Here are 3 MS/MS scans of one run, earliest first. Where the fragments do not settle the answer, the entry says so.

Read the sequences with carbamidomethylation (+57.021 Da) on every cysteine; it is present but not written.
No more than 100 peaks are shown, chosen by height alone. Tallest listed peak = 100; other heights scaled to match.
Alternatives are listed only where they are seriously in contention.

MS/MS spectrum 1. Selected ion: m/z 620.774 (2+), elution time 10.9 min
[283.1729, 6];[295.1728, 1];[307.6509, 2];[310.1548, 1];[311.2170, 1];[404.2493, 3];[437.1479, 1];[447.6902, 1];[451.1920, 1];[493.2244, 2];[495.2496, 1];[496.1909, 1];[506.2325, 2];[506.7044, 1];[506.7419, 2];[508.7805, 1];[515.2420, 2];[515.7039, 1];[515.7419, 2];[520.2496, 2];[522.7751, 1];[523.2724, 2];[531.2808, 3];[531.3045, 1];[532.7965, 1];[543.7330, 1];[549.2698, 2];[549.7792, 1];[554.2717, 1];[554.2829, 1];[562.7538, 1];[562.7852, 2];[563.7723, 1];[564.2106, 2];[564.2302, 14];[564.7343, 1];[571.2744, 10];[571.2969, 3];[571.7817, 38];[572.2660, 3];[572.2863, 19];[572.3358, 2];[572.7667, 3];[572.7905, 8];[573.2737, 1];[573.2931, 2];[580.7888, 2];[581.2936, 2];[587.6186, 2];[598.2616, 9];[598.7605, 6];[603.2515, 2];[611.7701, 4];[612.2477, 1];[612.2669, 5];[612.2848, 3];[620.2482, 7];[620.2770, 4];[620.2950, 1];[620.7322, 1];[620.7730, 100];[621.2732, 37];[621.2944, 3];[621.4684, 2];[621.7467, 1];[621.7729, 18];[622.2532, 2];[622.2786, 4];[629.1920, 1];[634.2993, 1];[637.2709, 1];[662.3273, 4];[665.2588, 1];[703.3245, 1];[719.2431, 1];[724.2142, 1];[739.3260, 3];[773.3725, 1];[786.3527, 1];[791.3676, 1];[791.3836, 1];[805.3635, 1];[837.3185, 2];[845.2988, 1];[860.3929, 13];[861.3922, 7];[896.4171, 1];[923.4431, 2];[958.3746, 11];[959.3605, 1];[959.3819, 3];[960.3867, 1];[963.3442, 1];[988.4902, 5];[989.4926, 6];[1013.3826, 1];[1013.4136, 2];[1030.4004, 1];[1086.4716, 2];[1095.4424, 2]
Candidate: LPQTS[Phospho]DDEKK
Match probability: 75%
Competing matches: LPQT[Phospho]SDDEKK 20%
Too few site-determining ions to place the modification firmly.
Annotated peaks for the first candidate:
mz,ion
404.2493,y3
506.7044,y8-18^2+
515.2420,y9-98^2+
515.7039,y8^2+
515.7419,y9-98^2+ M+1
564.2302,y9^2+
564.7343,y9^2+ M+1
571.7817,p-98^2+
572.2863,p-98^2+ M+1
572.7905,p-98^2+ M+2
573.2931,p-98^2+ M+3
611.7701,p-18^2+
612.2669,p-18^2+ M+1
620.7730,p^2+
621.2732,p^2+ M+1
634.2993,y5
703.3245,y6-98
724.2142,PQTS[Phospho]DD internal
739.3260,b7-98
1013.3826,y8-17
1030.4004,y8

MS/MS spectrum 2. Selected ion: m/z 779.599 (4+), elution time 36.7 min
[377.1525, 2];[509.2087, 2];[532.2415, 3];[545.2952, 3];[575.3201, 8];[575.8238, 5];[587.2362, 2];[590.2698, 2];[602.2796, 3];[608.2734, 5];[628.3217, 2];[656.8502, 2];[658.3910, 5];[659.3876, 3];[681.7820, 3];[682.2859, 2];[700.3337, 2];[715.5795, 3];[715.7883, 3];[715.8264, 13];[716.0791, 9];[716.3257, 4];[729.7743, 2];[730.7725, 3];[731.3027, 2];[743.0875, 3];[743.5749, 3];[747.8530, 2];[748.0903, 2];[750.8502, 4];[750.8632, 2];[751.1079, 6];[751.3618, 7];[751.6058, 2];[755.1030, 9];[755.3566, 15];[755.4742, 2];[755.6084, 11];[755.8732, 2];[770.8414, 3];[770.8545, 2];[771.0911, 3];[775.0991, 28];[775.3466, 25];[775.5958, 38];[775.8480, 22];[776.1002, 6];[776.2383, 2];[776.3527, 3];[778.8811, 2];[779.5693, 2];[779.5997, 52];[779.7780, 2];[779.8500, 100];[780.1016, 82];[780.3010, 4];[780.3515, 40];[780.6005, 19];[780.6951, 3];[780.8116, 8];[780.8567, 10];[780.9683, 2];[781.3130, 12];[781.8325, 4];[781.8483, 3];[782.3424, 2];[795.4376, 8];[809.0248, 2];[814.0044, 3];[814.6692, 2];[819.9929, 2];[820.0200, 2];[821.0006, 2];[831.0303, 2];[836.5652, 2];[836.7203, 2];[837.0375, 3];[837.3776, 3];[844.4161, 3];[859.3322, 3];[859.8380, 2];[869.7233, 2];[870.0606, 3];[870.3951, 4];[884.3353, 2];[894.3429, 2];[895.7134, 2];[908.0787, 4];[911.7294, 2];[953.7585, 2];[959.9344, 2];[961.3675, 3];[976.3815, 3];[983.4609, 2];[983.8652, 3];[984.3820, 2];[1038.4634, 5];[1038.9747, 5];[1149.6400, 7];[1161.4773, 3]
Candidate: EQHNVS[Phospho]PRDSAEGNDSYPSGIHLELQR
Match probability: 70%
Competing matches: EQHNVSPRDS[Phospho]AEGNDSYPSGIHLELQR 15%
Too few site-determining ions to place the modification firmly.
Annotated peaks for the first candidate:
mz,ion
377.1525,b3-18
509.2087,b4
545.2952,y4
575.3201,y10^2+
575.8238,y10^2+ M+1
590.2698,b5-18
602.2796,b11-98^2+
608.2734,b5
656.8502,y11^2+
658.3910,y5
715.7883,b12^2+
755.1030,p-98^4+
755.3566,p-98^4+ M+1
755.6084,p-98^4+ M+2
775.0991,p-18^4+
775.3466,p-17^4+
775.5958,p-17^4+ M+1
775.8480,p-17^4+ M+2
776.1002,p-17^4+ M+3
779.5997,p^4+
779.8500,p^4+ M+1
780.1016,p^4+ M+2
780.3515,p^4+ M+3
795.4376,y6
820.0200,b22^3+
836.7203,y22^3+
869.7233,y23^3+
870.0606,y23^3+ M+1
870.3951,y23^3+ M+2
983.8652,b17^2+
1149.6400,y10

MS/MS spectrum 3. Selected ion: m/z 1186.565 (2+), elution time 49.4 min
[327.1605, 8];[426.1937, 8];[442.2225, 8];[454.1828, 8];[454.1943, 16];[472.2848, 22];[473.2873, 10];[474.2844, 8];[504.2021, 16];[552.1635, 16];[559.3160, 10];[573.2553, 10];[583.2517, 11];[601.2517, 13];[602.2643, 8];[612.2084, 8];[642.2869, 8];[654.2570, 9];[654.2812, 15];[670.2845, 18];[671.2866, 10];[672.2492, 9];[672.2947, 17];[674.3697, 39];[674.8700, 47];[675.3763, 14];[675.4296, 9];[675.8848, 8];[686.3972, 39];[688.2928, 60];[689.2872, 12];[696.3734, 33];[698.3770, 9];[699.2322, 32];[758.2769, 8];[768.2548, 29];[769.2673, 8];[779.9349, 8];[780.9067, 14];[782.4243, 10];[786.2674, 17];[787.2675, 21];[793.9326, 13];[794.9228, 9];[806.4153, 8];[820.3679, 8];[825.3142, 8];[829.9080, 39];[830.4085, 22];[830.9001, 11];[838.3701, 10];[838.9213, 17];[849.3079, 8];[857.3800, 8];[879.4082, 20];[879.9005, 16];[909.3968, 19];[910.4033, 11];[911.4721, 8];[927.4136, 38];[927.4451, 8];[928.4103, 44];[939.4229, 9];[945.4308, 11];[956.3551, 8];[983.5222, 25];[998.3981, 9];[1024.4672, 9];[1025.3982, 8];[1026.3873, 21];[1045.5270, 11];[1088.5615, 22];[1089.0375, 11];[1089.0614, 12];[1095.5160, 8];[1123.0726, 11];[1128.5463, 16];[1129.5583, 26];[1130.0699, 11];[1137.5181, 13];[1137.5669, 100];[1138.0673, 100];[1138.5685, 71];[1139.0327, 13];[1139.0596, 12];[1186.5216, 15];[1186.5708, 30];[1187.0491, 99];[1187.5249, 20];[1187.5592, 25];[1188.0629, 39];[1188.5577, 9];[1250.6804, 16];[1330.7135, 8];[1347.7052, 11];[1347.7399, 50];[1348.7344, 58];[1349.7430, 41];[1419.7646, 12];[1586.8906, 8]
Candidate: S[Phospho]PSAEFSPAAPPGISSIHSPSLR
Match probability: 85%
Competing matches: none close
Share of listed intensity explained: 48% | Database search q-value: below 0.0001
Annotated peaks:
mz,ion
454.1943,b5-98
472.2848,y4
473.2873,y4 M+1
552.1635,b5
559.3160,y5
601.2517,b6-98
674.3697,y13^2+
674.8700,y13^2+ M+1
675.3763,y13^2+ M+2
688.2928,b7-98
696.3734,y6
699.2322,b6
758.2769,a7
768.2548,b7-18
786.2674,b7
793.9326,y16^2+
927.4136,b10-98
928.4103,b10-98 M+1
983.5222,y9
1024.4672,b11-98
1025.3982,b10
1045.5270,y21-18^2+
1137.5669,p-98^2+
1138.0673,p-98^2+ M+1
1138.5685,p-98^2+ M+2
1250.6804,y12
1330.7135,y13-17
1347.7399,y13
1348.7344,y13 M+1
1349.7430,y13 M+2

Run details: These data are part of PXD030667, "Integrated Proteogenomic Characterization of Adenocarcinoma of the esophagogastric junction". Organism(s): Homo sapiens. Cleaved with trypsin. Tandem mass spectra were obtained on autoflex.